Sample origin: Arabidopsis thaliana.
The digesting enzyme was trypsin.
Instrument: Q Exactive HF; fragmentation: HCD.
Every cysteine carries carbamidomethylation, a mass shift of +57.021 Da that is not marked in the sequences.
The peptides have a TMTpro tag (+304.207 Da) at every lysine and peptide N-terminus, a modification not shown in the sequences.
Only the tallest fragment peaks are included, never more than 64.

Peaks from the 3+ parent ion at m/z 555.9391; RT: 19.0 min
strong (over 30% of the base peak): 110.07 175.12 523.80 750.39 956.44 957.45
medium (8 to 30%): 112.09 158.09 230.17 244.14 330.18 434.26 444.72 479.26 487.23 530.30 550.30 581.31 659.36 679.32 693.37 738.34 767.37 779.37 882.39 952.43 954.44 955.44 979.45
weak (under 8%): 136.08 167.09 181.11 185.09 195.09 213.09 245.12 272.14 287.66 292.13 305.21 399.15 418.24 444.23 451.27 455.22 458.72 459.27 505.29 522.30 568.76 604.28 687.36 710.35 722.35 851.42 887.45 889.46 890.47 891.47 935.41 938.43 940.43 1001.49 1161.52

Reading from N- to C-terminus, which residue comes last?
Residue: arginine (R).

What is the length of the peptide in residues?
Residues: 13.

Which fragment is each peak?
imm. H 110.07
imm. R-NH3 112.09
imm. Y 136.08
y1-NH3 158.09
internal-GH-CO 167.09
y1 175.12
internal-GH 195.09
y2-NH3 272.14
internal-GYA 292.13
intact tag 305.21
b1 434.26
y8++ 444.23
b6++ 458.72
y4 459.27
b7++ 487.23
b2 505.29
y5 530.30
b8++ 568.76
b9++ 604.28
y6 693.37
b4 722.35
y7 750.39
b5 779.37
y8 887.45
b7-H2O 955.44
y10 1001.49
y11 1161.52

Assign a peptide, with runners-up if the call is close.
EACGGHGYAAVNR
Conf.: 99%

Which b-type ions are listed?
b1, b2, b4, b5, b6, b7, b8 and b9.

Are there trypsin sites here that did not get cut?
None were missed.

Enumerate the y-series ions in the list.
y1, y4, y5, y6, y7, y8, y10 and y11.

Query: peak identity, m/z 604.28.
Ion b9++ is the peak at m/z 604.28: the first 9 residues (EACGGHGYA), charge 2+.